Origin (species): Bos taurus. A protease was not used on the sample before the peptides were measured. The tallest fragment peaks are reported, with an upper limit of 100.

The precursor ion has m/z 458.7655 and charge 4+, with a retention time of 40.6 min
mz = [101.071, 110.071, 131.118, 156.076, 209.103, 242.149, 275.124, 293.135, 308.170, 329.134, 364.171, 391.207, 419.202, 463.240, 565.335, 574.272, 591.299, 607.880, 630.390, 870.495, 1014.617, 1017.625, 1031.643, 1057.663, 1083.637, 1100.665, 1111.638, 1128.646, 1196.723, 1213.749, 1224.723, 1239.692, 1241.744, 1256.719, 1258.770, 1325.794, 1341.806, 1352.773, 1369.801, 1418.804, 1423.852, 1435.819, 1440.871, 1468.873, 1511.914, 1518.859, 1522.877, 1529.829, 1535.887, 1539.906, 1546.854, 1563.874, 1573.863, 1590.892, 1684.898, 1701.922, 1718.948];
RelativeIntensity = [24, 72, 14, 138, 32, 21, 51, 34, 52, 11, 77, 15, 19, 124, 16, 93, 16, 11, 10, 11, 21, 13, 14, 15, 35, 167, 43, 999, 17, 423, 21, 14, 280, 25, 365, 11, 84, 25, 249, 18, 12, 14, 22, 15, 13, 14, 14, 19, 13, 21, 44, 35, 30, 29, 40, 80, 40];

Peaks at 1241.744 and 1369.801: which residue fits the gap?
The distance between the peaks is 128.057, which fits the residue mass of glutamine (Q), 128.059.

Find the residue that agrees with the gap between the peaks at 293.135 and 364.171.
The difference is 71.036, which corresponds to alanine (A), residue mass 71.037.

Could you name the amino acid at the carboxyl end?
Residue: histidine (H).

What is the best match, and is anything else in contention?
LQIFRRLSNLQVAHH
Estimated confidence: 0.99

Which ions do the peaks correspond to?
| m/z | ion |
|---|---|
| 1213.749 | a10 |
| 1241.744 | b10 |
| 1369.801 | b11 |
| 156.076 | y1 |
| 463.240 | y4 |
| 574.272 | y5-NH3 |
| 1341.806 | a11 |
| 1701.922 | y14-NH3 |
| 364.171 | y3 |
| 110.071 | imm H |
| 308.170 | int(VAH) |
| 275.124 | y2-H2O |
| 1111.638 | b9-NH3 |
| 1718.948 | y14 |
| 293.135 | y2 |
| 209.103 | int(AH) |
| 1573.863 | y13-NH3 |
| 1590.892 | y13 |
| 1352.773 | b11-NH3 |
| 101.071 | imm Q |
| 1440.871 | a12 |
| 1224.723 | b10-NH3 |
| 1539.906 | b13 |
| 242.149 | b2 |
| 1014.617 | b8 |
| 591.299 | y5 |
| 1468.873 | b12 |
| 1522.877 | b13-NH3 |
| 1511.914 | a13 |

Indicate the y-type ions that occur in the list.
y1, y2, y3, y4, y5, y13 and y14.

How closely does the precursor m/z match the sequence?
That is an error of 0.0 ppm, since the calculated m/z is 458.7655.

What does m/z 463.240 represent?
The annotation at m/z 463.240 is y4, which stands for the last 4 residues (VAHH), charge 1+.

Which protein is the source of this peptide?
SLAM family member 6 (SLAMF6, F1MLN1), residues 141 to 155.